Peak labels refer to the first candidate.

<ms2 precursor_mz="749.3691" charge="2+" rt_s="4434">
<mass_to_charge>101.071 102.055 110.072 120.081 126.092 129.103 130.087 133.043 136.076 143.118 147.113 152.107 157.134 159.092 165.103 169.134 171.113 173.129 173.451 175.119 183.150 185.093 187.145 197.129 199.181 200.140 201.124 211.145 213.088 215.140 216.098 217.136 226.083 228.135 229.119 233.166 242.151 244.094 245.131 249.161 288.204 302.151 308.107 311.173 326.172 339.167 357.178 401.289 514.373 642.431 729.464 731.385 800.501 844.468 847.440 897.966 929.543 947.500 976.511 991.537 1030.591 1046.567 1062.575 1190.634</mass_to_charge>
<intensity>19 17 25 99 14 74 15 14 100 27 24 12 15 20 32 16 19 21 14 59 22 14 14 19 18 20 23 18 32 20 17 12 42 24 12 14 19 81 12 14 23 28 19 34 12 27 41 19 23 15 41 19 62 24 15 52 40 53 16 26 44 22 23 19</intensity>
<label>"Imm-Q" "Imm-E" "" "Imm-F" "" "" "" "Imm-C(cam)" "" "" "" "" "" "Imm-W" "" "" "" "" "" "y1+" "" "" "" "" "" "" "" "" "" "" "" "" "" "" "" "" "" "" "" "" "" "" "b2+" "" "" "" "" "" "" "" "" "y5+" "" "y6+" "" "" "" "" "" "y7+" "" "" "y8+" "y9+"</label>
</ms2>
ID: FC[Carbamidomethyl]QAFIQELWR - secure, 99%
Modified residues: carbamidomethylation on C2; Theoretical neutral mass: 1496.7235 Da; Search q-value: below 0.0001; Stretches of unproven order: F1-C2, Q7-W10

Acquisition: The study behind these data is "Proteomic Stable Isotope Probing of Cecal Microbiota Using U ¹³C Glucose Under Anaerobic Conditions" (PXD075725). Recorded for this sample: organism: mouse cecal microbiota; treatment: 100% U-13C glucose labelling; medium: deoxygenated M9 medium with 0.3 g/L sodium thioglycolate; setting: anaerobic incubation. The proteins were cleaved with trypsin. Note that the data were acquired on Orbitrap Fusion Lumos with HCD fragmentation.